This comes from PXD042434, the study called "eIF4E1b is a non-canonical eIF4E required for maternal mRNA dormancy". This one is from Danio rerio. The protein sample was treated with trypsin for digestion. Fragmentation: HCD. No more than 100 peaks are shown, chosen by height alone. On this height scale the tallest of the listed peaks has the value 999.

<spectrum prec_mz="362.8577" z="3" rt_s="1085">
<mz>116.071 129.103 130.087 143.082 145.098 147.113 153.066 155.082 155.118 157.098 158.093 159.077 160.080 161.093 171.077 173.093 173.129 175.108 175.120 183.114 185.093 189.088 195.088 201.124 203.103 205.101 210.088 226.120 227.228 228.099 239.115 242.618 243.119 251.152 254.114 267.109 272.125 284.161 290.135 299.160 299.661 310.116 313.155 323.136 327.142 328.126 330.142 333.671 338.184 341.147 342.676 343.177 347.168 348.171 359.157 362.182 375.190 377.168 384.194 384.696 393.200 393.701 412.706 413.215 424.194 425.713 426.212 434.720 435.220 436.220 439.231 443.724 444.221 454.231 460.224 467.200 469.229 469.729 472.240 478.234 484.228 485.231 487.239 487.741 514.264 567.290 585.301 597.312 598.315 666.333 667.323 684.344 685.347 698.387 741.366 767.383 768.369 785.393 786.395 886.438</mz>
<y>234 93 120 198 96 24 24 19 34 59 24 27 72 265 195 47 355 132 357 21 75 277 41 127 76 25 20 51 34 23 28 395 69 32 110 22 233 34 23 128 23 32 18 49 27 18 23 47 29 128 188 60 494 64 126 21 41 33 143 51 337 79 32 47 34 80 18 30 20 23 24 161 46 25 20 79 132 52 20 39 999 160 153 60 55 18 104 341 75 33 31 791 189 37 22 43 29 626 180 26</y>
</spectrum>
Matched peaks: y1 at 175.120; y3 at 347.168; y4 at 484.228; y4++ at 242.618; y5 at 597.312; y5++ at 299.160; y6 at 684.344; y6++ at 342.676; y7 at 785.393; y7++ at 393.200; y8 at 886.438; y8++ at 443.724; y9++ at 487.239; b2 at 201.124; y1-NH3 at 158.093; y3-NH3 at 330.142; y4-NH3 at 467.200; y6-H2O at 666.333; y6-NH3 at 667.323; y6-H2O++ at 333.671; y7-H2O at 767.383; y7-NH3 at 768.369; y7-H2O++ at 384.194; y8-H2O++ at 434.720; y9-H2O++ at 478.234; b2-H2O at 183.114; b3-H2O at 284.161; b5-H2O at 472.240; a2 at 173.129; int(ST-CO) at 161.093; int(ST-H2O) at 171.077; int(TT-CO) at 175.108; int(TT-H2O) at 185.093; int(ST) at 189.088; int(HG) at 195.088; int(TT) at 203.103; int(IH) at 251.152; int(STT-H2O) at 272.125; int(STT) at 290.135; int(HGD) at 310.116; int(SIH) at 338.184; int(STTS) at 377.168; int(TSIH) at 439.231; y4++ M+1 at 243.119; y5++ M+1 at 299.661; y6++ M+1 at 343.177; y3 M+1 at 348.171; y7-H2O++ M+1 at 384.696; y7++ M+1 at 393.701; y8-H2O++ M+1 at 435.220; y8++ M+1 at 444.221; y4 M+1 at 485.231; y9++ M+1 at 487.741; y5 M+1 at 598.315; y6 M+1 at 685.347; y7 M+1 at 786.395
Likeliest peptide: ISTTSIHGDR
Assignment confidence: 99%
Mods: none
Chemical formula: C44H75N15O17
Matched intensity: 78%
Backbone bonds with an ion: 8 of 9
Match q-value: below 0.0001
Source protein: Probable ATP-dependent RNA helicase DDX4 isoform X1 (ddx4, A0AC58GIH0)
Position in protein: 634-643
Taxon: Danio rerio
Precursor neutral mass: 1085.551 Da
Order taken from the database: G8-D9
Looks chimeric with: MTASLATHEK/3 at m/z 363.52, with y1 at 147.113; y3 at 413.215; y4 at 514.264; y5 at 585.301; y6 at 698.387